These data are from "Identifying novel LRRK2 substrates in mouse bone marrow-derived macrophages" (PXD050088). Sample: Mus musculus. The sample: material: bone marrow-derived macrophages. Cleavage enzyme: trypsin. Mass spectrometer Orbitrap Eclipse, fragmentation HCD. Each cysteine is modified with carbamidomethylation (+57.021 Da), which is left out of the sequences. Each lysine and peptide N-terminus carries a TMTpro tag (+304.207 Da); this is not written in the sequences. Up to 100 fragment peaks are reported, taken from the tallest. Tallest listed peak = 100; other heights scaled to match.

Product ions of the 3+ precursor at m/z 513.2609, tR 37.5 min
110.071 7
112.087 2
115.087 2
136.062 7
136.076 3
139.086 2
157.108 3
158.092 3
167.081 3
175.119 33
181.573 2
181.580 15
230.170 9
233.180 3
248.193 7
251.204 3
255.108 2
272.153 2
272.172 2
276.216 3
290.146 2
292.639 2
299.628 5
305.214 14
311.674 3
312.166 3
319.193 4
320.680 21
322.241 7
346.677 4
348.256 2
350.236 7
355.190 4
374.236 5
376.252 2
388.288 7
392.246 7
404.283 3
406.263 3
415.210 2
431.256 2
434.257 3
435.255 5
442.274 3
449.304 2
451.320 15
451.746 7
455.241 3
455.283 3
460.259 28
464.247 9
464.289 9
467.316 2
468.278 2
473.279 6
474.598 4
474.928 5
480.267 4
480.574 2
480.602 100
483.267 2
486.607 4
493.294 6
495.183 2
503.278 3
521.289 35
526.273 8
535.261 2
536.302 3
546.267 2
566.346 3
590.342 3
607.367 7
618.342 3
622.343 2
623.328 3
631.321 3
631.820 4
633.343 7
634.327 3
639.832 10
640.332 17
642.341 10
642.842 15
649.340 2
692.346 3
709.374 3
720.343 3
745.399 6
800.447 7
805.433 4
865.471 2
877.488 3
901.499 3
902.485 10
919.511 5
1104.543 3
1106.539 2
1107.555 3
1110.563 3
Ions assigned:
m/z 175.12: y1 +R
m/z 290.15: y2 +D
m/z 272.15: y4 2+ +PR
m/z 320.68: y5 2+ +P
m/z 392.25: b1 +S
m/z 521.29: b2 +E
m/z 618.34: b3 +P
m/z 157.11: y1-H2O
m/z 158.09: y1-NH3
m/z 526.27: y4-NH3
m/z 622.34: y5-H2O
m/z 623.33: y5-NH3
m/z 311.67: y5-H2O 2+
m/z 312.17: y5-NH3 2+
m/z 709.37: y6-H3PO4
m/z 355.19: y6-H3PO4 2+
m/z 919.51: y8-H3PO4
m/z 460.26: y8-H3PO4 2+
m/z 503.28: b2-H2O
m/z 800.45: b5-H3PO4
m/z 633.34: b9-H3PO4 2+
m/z 493.29: a2
m/z 590.34: a3
m/z 480.60: prec-H3PO4 3+
m/z 112.09: imm R-NH3
m/z 305.21: cleaved tag
Rank 1: SEPIS[Phospho]PPRDR
Conf.: 99%
Not ruled out: -
Modified residues: phosphorylation on S5; Calculated mass: 1536.7622 Da; Intensity explained: 47%; Bonds covered: 7 of 9; Observed mass: 1536.761 Da